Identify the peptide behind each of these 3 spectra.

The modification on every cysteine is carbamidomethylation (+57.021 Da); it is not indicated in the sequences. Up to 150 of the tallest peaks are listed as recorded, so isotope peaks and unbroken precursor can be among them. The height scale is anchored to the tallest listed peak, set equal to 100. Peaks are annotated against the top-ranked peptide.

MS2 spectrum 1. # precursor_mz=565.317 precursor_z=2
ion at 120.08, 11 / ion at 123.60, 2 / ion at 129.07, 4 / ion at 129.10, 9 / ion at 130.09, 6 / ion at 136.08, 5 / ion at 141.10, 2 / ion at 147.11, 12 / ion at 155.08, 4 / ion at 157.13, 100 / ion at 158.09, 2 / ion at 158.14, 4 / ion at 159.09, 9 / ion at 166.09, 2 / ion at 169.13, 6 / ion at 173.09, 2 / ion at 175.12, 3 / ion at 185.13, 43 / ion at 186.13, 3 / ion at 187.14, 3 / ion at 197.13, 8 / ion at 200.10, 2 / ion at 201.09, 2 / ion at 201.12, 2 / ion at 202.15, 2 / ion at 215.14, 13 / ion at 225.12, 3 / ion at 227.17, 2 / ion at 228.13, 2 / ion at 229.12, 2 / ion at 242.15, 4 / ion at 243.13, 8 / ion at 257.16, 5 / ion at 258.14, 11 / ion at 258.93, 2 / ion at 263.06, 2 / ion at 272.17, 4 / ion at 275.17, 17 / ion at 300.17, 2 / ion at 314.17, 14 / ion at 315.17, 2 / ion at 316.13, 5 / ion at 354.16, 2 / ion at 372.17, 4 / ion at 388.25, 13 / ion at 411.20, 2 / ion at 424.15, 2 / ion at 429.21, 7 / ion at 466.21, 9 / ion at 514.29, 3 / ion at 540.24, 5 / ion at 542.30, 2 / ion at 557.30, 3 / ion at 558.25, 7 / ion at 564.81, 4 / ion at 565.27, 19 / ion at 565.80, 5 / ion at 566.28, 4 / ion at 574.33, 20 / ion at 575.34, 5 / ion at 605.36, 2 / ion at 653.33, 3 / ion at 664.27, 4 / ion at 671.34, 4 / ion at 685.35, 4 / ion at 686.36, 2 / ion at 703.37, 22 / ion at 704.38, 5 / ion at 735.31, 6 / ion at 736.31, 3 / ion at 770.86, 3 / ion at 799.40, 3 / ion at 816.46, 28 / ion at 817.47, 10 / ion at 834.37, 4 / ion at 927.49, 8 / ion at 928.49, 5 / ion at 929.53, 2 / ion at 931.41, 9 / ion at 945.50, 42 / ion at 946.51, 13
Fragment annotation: 147.11 y1 +K, 275.17 y2 +Q, 388.25 y3 +I, 574.33 y4 +W, 703.37 y5 +E, 816.46 y6 +L, 945.50 y7 +E, 185.13 b2 +AL, 314.17 b3 +E, 129.10 y1-H2O, 130.09 y1-NH3, 257.16 y2-H2O, 258.14 y2-NH3, 557.30 y4-NH3, 927.49 y7-H2O, 157.13 a2, 215.14 int. LE-CO, 225.12 int. LE-H2O, 242.15 int. IQ, 243.13 int. LE, 272.17 int. WI-CO, 300.17 int. WI, 316.13 int. EW, 354.16 int. ELE-H2O, 372.17 int. ELE, 411.20 int. LEW-H2O, 429.21 int. LEW, 542.30 int. LEWI, 558.25 int. ELEW, 159.09 imm W, 158.14 a2 13C, 186.13 b2 13C, 315.17 b3 13C, 575.34 y4 13C, 704.38 y5 13C, 817.47 y6 13C, 928.49 y7-H2O 13C, 946.51 y7 13C
Proposed sequence: ALELEWIQK
Probability: 99%
Other candidates: -
Mods: none
Bonds covered: 7 of 8
Source protein: RING-type domain-containing protein (CELE_T20F5.6, P91482)
Taxon: Caenorhabditis elegans

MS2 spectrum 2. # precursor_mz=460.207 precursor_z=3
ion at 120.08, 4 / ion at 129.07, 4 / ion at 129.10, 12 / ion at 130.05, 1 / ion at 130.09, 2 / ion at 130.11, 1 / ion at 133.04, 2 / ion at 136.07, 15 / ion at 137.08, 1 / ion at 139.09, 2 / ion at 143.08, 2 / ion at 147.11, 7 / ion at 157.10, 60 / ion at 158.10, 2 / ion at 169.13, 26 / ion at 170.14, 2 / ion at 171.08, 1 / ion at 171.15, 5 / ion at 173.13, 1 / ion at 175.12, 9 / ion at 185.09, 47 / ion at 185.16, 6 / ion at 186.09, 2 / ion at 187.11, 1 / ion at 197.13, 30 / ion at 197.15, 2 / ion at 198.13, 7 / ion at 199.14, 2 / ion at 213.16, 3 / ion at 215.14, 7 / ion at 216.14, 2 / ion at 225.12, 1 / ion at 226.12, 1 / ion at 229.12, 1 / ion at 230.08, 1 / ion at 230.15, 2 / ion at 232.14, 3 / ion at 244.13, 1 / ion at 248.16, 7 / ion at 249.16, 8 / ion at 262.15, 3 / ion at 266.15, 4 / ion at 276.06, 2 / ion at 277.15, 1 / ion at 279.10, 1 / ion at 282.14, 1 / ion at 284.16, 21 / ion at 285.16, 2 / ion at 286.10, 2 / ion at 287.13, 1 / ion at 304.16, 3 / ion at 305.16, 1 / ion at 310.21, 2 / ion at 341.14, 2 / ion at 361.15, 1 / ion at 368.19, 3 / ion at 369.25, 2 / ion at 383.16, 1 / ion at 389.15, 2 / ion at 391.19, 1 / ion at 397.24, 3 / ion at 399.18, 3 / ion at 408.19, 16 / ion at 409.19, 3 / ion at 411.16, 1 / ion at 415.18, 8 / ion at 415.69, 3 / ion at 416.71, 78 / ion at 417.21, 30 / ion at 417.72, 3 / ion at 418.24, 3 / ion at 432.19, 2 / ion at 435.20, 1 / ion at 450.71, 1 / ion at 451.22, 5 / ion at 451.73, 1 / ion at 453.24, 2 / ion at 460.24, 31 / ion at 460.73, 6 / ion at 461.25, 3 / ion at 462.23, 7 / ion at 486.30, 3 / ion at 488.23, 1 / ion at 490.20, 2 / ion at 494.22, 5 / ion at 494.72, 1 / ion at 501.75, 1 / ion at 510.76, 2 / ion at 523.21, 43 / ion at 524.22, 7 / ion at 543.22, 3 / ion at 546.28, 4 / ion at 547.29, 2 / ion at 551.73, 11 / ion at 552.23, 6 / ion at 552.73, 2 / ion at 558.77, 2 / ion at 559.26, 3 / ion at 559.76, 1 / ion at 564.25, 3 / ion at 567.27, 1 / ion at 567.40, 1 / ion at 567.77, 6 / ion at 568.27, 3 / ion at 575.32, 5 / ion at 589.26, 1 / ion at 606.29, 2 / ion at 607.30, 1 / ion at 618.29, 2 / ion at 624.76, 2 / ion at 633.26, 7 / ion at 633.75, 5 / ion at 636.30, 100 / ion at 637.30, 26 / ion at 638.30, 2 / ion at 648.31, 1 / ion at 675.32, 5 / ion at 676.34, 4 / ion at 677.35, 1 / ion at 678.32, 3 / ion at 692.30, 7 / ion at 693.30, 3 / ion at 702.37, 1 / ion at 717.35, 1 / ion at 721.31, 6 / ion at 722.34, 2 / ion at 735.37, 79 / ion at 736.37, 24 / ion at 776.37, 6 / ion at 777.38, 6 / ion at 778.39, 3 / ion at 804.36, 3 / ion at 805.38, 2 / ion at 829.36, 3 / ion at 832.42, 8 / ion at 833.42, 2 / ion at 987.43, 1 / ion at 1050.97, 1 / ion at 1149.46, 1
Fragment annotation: 175.12 y1 +R, 304.16 y2 +E, 435.20 y3 +M, 564.25 y4 +E, 692.30 y5 +Q, 829.36 y6 +H, 415.18 y6²⁺, 450.71 y7²⁺ +A, 987.43 y8 +S, 494.22 y8²⁺, 551.73 y9²⁺ +D, 633.26 y10²⁺ +Y, 277.15 b2 +LY, 408.19 b7²⁺, 287.13 y2-NH3, 543.22 y9-NH3²⁺, 624.76 y10-NH3²⁺, 399.18 b7-H2O²⁺, 249.16 a2, 136.07 imm Y, 137.08 imm Y 13C, 305.16 y2 13C, 415.69 y6²⁺ 13C, 494.72 y8²⁺ 13C, 552.23 y9²⁺ 13C, 552.73 y9²⁺ 13C2, 693.30 y5 13C
Proposed sequence: LYDSAHQEMER
Probability: 90%
Other candidates: -
Mods: none
Bonds covered: 10 of 10
Source protein: Phosphoinositide 3-kinase adapter subunit (aap-1, G5EDP9)
Taxon: Caenorhabditis elegans

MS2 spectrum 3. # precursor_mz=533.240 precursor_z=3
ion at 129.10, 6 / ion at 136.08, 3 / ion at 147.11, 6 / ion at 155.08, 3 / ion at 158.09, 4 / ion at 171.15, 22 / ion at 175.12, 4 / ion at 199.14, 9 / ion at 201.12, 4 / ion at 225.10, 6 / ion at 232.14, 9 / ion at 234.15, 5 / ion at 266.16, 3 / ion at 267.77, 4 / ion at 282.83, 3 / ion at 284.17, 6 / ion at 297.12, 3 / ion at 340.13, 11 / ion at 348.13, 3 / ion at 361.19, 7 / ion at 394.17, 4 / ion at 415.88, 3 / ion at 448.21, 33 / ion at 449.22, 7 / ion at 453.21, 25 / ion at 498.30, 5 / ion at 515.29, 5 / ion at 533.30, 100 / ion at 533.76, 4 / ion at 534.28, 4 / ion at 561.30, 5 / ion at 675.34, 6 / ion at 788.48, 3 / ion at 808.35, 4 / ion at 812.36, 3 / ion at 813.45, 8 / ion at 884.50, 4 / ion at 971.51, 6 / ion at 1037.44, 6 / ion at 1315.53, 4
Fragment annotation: 175.12 y1 +R, 232.14 y2 +G, 361.19 y3 +E, 448.21 y4 +S, 561.30 y5 +L, 675.34 y6 +N, 225.10 b2 +SH, 340.13 b3 +D, 453.21 b4 +I, 808.35 b7 +PEE, 158.09 y1-NH3, 201.12 int. LS, 449.22 y4 13C
Proposed sequence: SHDIPEEDNLSEGR
Probability: 99%
Other candidates: -
Mods: none
Bonds covered: 10 of 13
Source protein: BTB domain-containing protein (CELE_F25E5.1, O76657)
Taxon: Caenorhabditis elegans

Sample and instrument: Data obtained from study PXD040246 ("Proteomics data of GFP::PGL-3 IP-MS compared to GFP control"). The sample was taken from Caenorhabditis elegans. Immunoprecipitation-mass spectrometry was used to identify protein components of PGL granules in heat-stressed Caenorhabditis elegans embryos. GFP::PGL-3 was pulled down with GFP-Trap beads from extracts of embryos grown at 26 °C and compared with a GFP-only control pull-down. Sample details: material: embryos; treatment: heat stress (26 °C); extract: GFP-Trap immunoprecipitation. Proteolytic enzyme: trypsin. Fragmentation: HCD; instrument: Orbitrap Exploris 480.